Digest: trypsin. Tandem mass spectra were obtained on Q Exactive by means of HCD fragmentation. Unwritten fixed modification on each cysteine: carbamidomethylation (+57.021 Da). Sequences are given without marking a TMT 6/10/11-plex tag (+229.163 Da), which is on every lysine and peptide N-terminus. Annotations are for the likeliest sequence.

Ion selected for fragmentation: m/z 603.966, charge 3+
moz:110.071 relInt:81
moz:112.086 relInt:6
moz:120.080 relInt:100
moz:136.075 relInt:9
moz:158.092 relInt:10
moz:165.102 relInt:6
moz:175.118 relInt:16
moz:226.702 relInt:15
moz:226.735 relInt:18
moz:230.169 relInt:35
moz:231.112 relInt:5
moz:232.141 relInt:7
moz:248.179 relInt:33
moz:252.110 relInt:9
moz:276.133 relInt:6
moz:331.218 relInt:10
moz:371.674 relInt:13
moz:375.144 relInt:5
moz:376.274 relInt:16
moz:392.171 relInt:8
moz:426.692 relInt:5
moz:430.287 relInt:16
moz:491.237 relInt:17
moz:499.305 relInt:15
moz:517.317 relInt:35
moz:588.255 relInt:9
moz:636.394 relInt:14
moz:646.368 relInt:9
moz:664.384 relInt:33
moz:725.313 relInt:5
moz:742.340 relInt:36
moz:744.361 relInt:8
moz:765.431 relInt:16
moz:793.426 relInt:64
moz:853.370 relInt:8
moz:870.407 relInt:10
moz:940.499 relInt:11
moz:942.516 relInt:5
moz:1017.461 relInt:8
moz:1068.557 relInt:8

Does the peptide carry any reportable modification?
No.

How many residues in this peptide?
It contains 13 residues.

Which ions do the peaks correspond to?
175.118 (y1 +R); 232.141 (y2 +G); 392.171 (y3 +C); 491.237 (y4 +V); 742.340 (y6 +HN); 371.674 (y6^2+); 870.407 (y7 +Q); 1017.461 (y8 +F); 331.218 (b1 +T); 430.287 (b2 +V); 517.317 (b3 +S); 664.384 (b4 +F); 793.426 (b5 +E); 940.499 (b6 +F); 1068.557 (b7 +Q); 158.092 (y1-17); 375.144 (y3-17); 588.255 (y5-17); 725.313 (y6-17); 853.370 (y7-17); 499.305 (b3-18); 646.368 (b4-18); 636.394 (a4); 765.431 (a5); 252.110 (int(HN)); 276.133 (int(FQ)); 110.071 (immonium H); 112.086 (immonium R-17); 120.080 (immonium F); 230.169 (intact tag)

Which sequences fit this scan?
TVSFEFQHNVCGR
Certainty: 99%

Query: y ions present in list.
y1, y2, y3, y4, y6, y7 and y8.